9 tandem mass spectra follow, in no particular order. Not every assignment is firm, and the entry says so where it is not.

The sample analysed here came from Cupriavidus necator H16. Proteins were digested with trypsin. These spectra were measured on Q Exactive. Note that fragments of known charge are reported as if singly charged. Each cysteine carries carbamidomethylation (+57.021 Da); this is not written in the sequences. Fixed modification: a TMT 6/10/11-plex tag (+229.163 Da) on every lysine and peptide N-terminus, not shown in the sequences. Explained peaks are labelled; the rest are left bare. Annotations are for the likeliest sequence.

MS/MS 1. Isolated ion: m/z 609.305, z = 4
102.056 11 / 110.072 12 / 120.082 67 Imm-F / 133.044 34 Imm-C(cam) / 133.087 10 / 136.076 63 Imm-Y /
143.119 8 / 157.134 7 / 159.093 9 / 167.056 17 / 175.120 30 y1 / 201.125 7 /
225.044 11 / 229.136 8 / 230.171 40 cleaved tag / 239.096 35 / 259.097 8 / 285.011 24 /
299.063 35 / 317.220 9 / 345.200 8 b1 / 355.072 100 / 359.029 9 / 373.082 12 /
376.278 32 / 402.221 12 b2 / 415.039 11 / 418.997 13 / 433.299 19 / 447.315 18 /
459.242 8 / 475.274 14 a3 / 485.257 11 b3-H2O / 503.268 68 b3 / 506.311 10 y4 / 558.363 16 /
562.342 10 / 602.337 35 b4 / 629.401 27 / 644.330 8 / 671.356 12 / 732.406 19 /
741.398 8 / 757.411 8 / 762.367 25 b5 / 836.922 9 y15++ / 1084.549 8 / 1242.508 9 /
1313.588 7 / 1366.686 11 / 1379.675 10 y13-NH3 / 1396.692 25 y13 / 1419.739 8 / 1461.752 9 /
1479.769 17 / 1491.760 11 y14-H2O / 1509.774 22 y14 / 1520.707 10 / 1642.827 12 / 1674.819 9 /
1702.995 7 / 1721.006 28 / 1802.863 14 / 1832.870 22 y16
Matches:
1. DGTVCYIGNGVVLSPEALFR with a calcium ion in place of two protons (+37.947 Da) (unlocalised) [40%]
2. another sequence or form [60%]

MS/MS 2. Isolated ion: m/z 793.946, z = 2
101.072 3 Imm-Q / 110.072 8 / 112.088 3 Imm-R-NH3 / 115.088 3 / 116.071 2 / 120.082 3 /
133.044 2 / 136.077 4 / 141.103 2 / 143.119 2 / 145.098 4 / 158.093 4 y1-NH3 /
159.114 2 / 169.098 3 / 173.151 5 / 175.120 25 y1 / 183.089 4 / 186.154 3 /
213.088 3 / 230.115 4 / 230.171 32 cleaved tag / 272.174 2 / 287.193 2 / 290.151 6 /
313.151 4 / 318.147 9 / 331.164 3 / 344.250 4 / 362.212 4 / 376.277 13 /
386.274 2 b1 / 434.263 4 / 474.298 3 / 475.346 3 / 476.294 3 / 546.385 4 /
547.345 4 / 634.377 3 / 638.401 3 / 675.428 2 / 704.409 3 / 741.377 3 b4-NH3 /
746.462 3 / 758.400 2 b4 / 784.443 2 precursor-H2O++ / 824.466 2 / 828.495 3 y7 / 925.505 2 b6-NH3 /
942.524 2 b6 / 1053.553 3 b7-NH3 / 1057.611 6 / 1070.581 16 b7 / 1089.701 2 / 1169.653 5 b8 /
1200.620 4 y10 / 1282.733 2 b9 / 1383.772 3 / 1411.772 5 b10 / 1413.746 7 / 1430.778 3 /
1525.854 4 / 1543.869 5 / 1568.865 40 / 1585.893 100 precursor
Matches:
1. RNEELAQVLER selected as M+1 [99%]
PTMs: only the fixed ones | Chemical formula: C64[13C]4H117N20[15N]O22 | Cleavages seen: 7 of 10 | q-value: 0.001 | Residues whose order the peaks leave open: N2-E4, L5-A6

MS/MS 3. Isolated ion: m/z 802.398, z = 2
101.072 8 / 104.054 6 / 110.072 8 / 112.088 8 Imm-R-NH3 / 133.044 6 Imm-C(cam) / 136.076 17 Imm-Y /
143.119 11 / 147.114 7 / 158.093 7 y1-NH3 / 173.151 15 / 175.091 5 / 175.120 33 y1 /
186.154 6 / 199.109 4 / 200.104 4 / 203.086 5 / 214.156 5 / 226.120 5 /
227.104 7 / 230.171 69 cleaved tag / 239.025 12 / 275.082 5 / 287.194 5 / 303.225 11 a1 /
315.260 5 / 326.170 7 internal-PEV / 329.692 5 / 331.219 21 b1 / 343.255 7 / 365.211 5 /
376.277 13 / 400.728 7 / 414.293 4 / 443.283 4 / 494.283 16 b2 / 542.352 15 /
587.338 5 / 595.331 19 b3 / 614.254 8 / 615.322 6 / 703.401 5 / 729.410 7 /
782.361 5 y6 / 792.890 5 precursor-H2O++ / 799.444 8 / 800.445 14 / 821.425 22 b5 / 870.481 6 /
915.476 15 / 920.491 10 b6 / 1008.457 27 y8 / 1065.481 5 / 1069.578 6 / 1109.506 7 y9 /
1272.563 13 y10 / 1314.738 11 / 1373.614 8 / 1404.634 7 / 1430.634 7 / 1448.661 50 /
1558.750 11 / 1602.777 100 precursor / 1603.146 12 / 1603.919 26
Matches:
1. TYTPEVYCNAR selected as M+1 [99%]
PTMs: only the fixed ones | Chemical formula: C67[13C]4H108N17[15N]O22S | Cleavages seen: 6 of 10 | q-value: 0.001 | Residues whose order the peaks leave open: P4-E5, Y7-A10

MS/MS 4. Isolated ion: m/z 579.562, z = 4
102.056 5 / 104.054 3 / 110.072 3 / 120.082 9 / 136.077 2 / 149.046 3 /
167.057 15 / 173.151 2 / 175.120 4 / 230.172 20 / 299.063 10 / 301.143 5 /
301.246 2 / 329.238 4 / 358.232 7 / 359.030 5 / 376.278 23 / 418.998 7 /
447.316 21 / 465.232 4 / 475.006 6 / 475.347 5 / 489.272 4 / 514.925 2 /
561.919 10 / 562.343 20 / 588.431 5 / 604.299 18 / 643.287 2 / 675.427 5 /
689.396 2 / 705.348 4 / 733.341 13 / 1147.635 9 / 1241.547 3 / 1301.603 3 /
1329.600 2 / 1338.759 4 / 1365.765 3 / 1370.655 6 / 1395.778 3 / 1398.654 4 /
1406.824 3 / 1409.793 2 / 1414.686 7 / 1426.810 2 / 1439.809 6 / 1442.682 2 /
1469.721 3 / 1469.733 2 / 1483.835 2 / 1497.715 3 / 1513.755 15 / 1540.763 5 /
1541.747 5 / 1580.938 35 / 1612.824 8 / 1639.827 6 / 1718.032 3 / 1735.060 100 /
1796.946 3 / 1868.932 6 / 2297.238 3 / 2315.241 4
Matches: unidentified

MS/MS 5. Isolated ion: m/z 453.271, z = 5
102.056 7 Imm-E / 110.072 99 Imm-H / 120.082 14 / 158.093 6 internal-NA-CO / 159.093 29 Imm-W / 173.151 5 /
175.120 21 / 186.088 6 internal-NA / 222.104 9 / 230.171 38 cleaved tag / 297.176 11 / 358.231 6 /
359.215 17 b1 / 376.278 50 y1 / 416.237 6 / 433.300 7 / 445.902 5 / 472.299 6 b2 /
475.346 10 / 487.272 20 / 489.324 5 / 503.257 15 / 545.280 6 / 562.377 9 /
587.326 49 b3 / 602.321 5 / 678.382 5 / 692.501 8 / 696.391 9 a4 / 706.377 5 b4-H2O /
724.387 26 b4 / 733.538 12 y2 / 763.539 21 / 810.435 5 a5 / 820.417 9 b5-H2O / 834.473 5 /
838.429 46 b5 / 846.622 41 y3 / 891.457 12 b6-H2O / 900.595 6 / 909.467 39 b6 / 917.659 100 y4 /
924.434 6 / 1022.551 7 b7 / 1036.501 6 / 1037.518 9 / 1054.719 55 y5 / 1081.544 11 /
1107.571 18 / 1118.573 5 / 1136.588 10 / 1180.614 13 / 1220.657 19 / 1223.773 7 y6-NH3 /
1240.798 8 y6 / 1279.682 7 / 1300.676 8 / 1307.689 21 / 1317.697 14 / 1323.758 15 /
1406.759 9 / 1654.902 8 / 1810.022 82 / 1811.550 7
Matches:
1. ELDHNALWHALKK [99%]
PTMs: only the fixed ones | Chemical formula: C96[13C]12H171N24[15N]3O25 | Cleavages seen: 12 of 12 | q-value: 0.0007 | Residues whose order the peaks leave open: none

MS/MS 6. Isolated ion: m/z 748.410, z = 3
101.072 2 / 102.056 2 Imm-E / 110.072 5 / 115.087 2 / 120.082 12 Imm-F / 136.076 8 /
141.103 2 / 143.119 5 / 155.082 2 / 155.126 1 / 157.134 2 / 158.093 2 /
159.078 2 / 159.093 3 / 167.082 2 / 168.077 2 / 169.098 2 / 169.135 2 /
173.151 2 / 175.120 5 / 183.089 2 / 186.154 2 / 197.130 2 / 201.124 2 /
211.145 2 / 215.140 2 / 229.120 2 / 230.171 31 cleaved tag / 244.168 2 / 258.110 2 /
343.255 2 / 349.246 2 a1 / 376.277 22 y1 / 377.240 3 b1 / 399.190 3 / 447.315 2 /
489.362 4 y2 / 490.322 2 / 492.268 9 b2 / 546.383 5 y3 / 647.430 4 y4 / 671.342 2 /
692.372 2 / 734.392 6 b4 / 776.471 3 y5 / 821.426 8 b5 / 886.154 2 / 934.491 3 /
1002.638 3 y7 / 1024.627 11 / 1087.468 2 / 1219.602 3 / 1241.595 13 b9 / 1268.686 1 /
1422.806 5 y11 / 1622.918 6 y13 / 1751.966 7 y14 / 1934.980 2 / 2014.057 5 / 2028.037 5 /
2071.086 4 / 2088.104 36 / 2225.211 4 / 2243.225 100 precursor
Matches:
1. FDELSPSVDLLETGIK + a sodium ion in place of a proton (+21.982 Da) (site open) [90%]

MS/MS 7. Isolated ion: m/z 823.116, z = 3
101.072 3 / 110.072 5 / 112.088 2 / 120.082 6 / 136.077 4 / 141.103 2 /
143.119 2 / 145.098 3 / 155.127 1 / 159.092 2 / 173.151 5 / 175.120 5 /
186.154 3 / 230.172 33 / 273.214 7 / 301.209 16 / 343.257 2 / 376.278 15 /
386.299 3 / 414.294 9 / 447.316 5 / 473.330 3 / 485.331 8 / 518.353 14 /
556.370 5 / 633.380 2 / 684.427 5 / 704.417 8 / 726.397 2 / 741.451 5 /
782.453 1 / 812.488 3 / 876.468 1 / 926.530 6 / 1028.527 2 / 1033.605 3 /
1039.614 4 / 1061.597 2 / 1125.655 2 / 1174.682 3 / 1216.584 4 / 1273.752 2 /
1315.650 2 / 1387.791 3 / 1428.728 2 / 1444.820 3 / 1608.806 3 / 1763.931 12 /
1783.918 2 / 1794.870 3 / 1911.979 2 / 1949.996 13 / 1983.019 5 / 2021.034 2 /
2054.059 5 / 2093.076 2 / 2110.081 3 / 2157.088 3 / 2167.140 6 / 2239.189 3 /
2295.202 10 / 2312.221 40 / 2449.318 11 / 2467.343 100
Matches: unknown

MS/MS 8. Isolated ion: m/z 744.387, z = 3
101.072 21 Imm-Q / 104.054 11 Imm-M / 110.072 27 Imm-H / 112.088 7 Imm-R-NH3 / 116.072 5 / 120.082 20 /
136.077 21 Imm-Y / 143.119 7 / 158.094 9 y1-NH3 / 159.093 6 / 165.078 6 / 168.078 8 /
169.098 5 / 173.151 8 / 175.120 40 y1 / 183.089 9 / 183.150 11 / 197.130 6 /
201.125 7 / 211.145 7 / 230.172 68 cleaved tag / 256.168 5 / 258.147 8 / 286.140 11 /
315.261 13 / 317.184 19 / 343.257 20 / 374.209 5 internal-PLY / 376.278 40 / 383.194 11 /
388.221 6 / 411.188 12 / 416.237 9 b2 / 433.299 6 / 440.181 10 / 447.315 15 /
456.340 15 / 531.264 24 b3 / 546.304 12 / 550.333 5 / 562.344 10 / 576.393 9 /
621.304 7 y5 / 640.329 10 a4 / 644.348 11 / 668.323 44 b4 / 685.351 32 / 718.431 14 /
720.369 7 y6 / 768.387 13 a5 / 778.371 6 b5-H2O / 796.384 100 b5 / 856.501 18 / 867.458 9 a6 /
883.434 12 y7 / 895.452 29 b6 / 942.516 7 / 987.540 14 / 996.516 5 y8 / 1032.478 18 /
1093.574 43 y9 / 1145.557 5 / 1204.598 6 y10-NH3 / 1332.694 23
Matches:
1. ADDHQVLQPLYVSVMER selected as M+2 [55%]
2. ADDHQVLQ[Deamidated]PLYVSVMER selected as M+1 [35%]

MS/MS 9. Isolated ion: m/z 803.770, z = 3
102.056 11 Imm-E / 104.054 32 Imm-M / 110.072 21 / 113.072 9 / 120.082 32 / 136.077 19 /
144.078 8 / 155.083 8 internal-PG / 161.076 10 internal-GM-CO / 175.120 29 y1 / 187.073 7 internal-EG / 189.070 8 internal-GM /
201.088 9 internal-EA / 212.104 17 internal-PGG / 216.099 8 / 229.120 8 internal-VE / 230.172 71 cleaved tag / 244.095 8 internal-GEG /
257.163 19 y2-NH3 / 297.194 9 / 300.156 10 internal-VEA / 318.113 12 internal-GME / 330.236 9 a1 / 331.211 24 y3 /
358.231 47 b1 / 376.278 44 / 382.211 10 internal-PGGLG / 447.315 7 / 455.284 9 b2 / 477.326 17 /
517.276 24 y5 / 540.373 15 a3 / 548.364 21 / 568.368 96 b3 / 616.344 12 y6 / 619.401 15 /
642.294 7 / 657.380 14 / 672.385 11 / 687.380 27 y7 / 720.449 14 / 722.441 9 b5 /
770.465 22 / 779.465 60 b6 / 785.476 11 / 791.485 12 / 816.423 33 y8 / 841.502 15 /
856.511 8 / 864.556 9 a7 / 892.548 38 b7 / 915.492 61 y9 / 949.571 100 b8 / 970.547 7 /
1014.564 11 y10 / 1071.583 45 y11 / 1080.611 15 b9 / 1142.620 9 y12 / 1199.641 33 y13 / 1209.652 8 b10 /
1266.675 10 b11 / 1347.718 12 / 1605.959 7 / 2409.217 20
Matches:
1. QPLPGGLGMEGAGVVEAVGEGVR selected as M+1 [99%]
PTMs: only the fixed ones | Chemical formula: C101[13C]4H175N28[15N]O33S | Cleavages seen: 19 of 22 | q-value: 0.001 | Residues whose order the peaks leave open: P4-G5, G19-E20, G21-V22